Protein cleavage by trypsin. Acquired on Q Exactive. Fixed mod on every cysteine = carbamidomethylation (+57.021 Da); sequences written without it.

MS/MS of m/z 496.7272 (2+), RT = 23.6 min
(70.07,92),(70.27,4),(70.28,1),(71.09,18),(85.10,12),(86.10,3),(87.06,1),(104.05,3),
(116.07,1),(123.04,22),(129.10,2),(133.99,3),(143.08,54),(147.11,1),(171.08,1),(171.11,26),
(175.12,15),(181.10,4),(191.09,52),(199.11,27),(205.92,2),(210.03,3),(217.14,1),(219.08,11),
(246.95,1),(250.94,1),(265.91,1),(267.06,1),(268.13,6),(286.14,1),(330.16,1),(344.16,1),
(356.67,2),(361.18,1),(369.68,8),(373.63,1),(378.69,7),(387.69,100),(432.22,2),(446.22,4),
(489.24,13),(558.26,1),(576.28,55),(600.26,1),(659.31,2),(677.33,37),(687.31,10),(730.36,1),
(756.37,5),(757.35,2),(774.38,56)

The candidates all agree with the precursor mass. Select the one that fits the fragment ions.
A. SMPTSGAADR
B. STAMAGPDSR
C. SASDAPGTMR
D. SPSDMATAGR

Option: A; peptide: SMPTSGAADR. Matching the b and y ions to the spectrum gives 9 for A, 1 for B, 1 for C and 1 for D.

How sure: 99%
Explained peaks: P immonium at 70.07, M immonium at 104.05, internal AA at 143.08, internal PT-CO at 171.11, y1 at 175.12, internal PT-H2O at 181.10, a2 at 191.09, internal PT at 199.11, b2 at 219.08, internal PTS-H2O at 268.13, internal PTS at 286.14, y7-H2O²⁺ at 330.16, y3-NH3 at 344.16, y3 at 361.18, y8-H2O²⁺ at 378.69, y8²⁺ at 387.69, y4 at 432.22, y5 at 489.24, y6-H2O at 558.26, y6 at 576.28, y7-H2O at 659.31, y7 at 677.33, y8-H2O at 756.37, y8-NH3 at 757.35, y8 at 774.38